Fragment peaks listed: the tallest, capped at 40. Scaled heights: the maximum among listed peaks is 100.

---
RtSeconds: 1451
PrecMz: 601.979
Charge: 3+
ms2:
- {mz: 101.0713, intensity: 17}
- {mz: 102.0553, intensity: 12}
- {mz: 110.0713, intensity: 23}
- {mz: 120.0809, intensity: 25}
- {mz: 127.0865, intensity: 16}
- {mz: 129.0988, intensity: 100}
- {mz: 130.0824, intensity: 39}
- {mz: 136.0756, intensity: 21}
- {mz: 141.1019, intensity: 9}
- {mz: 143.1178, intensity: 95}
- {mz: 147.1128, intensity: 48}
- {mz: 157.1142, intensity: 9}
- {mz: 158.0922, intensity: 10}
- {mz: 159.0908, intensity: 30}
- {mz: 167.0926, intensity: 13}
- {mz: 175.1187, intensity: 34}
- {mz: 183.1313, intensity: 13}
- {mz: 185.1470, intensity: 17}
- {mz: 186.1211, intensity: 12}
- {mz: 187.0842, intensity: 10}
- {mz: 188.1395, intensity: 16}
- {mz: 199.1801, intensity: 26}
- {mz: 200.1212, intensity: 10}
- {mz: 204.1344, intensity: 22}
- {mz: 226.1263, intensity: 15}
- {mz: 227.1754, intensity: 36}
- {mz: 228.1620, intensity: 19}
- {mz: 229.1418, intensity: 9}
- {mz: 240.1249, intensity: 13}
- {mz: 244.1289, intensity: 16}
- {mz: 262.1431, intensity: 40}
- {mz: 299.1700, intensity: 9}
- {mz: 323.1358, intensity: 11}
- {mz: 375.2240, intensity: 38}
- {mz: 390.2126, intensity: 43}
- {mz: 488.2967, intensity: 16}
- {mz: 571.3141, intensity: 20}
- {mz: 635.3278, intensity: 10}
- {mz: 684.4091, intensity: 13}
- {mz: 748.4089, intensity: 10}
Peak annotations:
y_1: 175.1187
y_4: 488.2967
y_5: 635.3278
y_6: 748.4089
b_2: 299.1700
y_1-17: 158.0922
y_6-64: 684.4091
a_1: 143.1178
immonium Q: 101.0713
immonium E: 102.0553
Candidate: [+57.0215]-IQKEEEEILM[+15.9949]ANKR
Assignment confidence: long shot
Precursor neutral mass: 1802.915 Da

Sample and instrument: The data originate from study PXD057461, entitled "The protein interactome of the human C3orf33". Taxon: Homo sapiens. Recorded for this sample: strain: U2OS; material: cells; genotype: stable expression of 3xFlag-tagged C3orf33; treatment: anti-Flag affinity purification; medium: DMEM high glucose with 10% FBS; extract: anti-Flag bead eluate (3xFlag peptide competition). Enzyme used for proteolysis: trypsin. Data were collected on Q Exactive.